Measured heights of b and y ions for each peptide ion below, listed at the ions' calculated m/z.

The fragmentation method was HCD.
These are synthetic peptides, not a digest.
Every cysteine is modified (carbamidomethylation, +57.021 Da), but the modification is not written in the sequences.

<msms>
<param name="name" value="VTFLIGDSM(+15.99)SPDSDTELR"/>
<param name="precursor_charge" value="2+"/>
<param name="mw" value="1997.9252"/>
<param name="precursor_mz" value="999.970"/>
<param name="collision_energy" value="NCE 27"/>
<x>175.119 201.123 288.203 348.192 417.246 461.276 518.293 574.360 627.269 631.381 633.320 713.294 720.352 746.408 769.836 826.378 833.440 835.379 899.912 932.432 950.436 980.476 1019.464 1067.508 1166.499 1253.531 1368.558 1425.580 1538.664 1651.748</x>
<height>11 6 12 46 7 81 21 23 1 4 7 3 19 5 22 12 4 3 8 46 2 2 33 3 13 25 16 100 24 3</height>
<ion>"y1" "b2" "y2" "b3" "y3" "b4" "y4" "b5" "y11^2" "b6" "y5" "y13^2" "y6" "b7" "y14^2" "y15^2" "b8" "y7" "y16^2" "y8" "y17^2" "b9" "y9" "b10" "y10" "y11" "y12" "y13" "y14" "y15"</ion>
</msms>

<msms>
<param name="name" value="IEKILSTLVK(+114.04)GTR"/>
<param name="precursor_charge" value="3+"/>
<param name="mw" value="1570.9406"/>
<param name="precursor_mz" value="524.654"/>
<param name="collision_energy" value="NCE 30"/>
<x>175.119 243.134 276.167 288.167 333.188 337.701 371.229 393.242 394.243 444.767 484.313 488.283 544.825 575.326 597.397 665.414 674.394 684.429 729.936 785.477 787.478 888.526 898.561 975.558 997.629 1088.642</x>
<height>16 15 4 17 68 25 9 4 11 4 14 4 4 100 10 25 86 11 17 21 21 8 13 13 8 10</height>
<ion>"y1" "b2" "y2" "y4^2" "y3" "y5^2" "b3" "b7^2" "y6^2" "y7^2" "b4" "y8^2" "y9^2" "y4" "b5" "y11^2" "y5" "b6" "y12^2" "b7" "y6" "y7" "b8" "y8" "b9" "y9"</ion>
</msms>

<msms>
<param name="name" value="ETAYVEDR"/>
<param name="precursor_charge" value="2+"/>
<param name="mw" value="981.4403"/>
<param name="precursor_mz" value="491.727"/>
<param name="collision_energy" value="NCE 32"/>
<x>175.119 231.098 259.632 290.146 302.135 341.164 419.188 518.257 681.320 752.357 853.405</x>
<height>23 7 1 27 4 6 73 100 60 56 5</height>
<ion>"y1" "b2" "y4^2" "y2" "b3" "y5^2" "y3" "y4" "y5" "y6" "y7"</ion>
</msms>

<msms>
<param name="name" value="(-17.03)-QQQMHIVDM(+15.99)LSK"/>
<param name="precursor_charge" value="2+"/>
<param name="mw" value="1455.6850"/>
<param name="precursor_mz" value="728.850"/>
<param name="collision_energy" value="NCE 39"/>
<x>147.113 234.145 240.098 347.229 368.156 411.225 479.755 494.264 499.197 612.281 636.256 708.360 749.340 821.444 848.408 958.503 963.435 1110.471</x>
<height>36 65 46 13 96 6 3 8 9 5 100 11 45 7 17 3 47 6</height>
<ion>"y1" "y2" "b2" "y3" "b3" "y7^2" "y8^2" "y4" "b4" "b10^2" "b5" "y6" "b6" "y7" "b7" "y8" "b8" "b9"</ion>
</msms>

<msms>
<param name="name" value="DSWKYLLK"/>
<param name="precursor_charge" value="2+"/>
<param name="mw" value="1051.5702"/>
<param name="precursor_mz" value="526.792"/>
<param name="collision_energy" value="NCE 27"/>
<x>147.113 203.066 260.197 373.281 389.146 397.198 425.763 469.279 517.241 536.344 664.439 680.304 793.388 850.519 906.472 937.551</x>
<height>75 17 28 9 5 2 60 100 8 47 50 16 41 33 32 1</height>
<ion>"y1" "b2" "y2" "y3" "b3" "b6^2" "y6^2" "y7^2" "b4" "y4" "y5" "b5" "b6" "y6" "b7" "y7"</ion>
</msms>